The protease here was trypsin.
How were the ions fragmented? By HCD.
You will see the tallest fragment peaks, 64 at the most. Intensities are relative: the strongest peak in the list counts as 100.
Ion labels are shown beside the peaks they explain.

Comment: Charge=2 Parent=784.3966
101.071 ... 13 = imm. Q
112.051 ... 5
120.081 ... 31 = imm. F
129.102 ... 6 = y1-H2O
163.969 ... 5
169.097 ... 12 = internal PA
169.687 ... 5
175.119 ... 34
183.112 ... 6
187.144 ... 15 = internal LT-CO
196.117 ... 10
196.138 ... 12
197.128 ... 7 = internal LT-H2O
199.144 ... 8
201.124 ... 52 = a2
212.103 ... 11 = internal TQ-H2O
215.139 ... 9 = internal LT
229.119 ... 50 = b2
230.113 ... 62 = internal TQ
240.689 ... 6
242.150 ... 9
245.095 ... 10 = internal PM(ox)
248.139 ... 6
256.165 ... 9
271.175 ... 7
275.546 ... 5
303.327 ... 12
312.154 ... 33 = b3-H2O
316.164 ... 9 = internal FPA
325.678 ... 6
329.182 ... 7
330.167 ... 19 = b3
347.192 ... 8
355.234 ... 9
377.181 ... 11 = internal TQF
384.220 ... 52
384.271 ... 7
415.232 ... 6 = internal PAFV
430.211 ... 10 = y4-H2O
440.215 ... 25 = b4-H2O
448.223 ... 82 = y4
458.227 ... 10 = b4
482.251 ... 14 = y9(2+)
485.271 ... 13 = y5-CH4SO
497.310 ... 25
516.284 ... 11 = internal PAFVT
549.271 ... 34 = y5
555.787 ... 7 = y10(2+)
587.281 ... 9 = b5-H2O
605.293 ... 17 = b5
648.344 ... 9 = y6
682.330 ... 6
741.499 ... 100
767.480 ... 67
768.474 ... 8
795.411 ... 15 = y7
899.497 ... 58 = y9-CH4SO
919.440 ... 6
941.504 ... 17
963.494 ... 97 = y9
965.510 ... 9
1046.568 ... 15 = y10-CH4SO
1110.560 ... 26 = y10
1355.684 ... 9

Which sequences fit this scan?
DLTQFPAFVTPM(ox)GK, near certain, 99%

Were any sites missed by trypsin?
None.

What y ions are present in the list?
y4, y5, y6, y7, y9 and y10.